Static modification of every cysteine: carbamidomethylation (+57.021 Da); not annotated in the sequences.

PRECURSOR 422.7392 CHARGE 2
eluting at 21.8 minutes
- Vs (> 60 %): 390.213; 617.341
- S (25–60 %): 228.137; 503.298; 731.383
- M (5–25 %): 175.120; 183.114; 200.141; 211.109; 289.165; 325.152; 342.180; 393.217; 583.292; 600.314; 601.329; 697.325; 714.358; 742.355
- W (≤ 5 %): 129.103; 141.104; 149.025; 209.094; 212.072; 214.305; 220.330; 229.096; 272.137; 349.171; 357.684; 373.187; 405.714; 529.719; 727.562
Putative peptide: LNNITNR
Est. probability: 99%
Modified residues: none
Theoretical neutral mass: 843.4563 Da
Intensity explained: 76%
Backbone bonds with an ion: 6 of 6
Species: Homo sapiens
Observed mass: 843.464 Da
Order not shown by the fragments: none
Peak assignments: y1 = 175.120; y2 = 289.165; y3 = 390.213; y4 = 503.298; y5 = 617.341; y6 = 731.383; b2 = 228.137; b3 = 342.180; y2-NH3 = 272.137; y3-NH3 = 373.187; y5-NH3 = 600.314; y6-NH3 = 714.358; y6-NH3(2+) = 357.684; b2-NH3 = 211.109; b3-NH3 = 325.152; a2 = 200.141; internal-NN = 229.096

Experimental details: The sample derives from Homo sapiens. Fragmentation method: HCD.